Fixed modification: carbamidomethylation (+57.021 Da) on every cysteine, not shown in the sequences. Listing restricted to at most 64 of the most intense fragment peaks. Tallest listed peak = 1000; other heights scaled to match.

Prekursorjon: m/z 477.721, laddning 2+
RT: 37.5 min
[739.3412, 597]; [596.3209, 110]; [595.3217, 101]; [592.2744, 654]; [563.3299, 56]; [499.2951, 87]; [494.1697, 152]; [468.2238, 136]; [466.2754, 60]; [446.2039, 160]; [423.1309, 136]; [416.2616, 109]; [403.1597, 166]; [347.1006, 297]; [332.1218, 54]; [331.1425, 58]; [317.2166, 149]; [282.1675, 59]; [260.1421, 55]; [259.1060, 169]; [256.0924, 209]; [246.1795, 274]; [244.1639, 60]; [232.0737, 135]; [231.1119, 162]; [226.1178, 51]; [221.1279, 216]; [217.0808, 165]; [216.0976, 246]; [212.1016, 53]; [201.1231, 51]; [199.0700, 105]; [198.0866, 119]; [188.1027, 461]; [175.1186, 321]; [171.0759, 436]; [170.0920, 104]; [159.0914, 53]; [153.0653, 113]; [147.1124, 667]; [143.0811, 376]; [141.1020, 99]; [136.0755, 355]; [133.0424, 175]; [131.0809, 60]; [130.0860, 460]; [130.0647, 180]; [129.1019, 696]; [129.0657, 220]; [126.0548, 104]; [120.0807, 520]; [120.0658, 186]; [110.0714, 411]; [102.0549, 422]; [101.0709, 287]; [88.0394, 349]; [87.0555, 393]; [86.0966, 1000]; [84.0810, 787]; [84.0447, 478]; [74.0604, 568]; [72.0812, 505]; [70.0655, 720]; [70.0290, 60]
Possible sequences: {"NTFDCAVK": 0.99}
PTMs: only the fixed ones | Calculated monoisotopic mass: 953.4277 Da | Explained intensity: 50% | Backbone bonds with an ion: 5 of 7 | Residues the ladder does not order: N1-T2, D4-C5
Matched peaks:
ion	m/z
V immonium	72.0812
T immonium	74.0604
K-NH3 immonium	84.0810
a1	87.0555
D immonium	88.0394
F immonium	120.0807
y1-H2O	129.1019
y1-NH3	130.0860
C(cam) immonium	133.0424
y1	147.1124
a2	188.1027
b2-H2O	198.0866
b2-NH3	199.0700
b2	216.0976
y2	246.1795
y3	317.2166
int. CAV	331.1425
int. DCA	347.1006
int. FDC	423.1309
int. FDCA	494.1697
y5	592.2744
y6	739.3412

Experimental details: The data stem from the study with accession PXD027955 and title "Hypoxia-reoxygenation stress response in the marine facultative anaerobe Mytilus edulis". The sample was prepared from Mytilus edulis. Experimental condition: material: digestive gland mitochondria; extract: phosphoprotein enrichment; treatment: normoxic control. The sample was digested using trypsin. Tandem mass spectra were obtained on Q Exactive.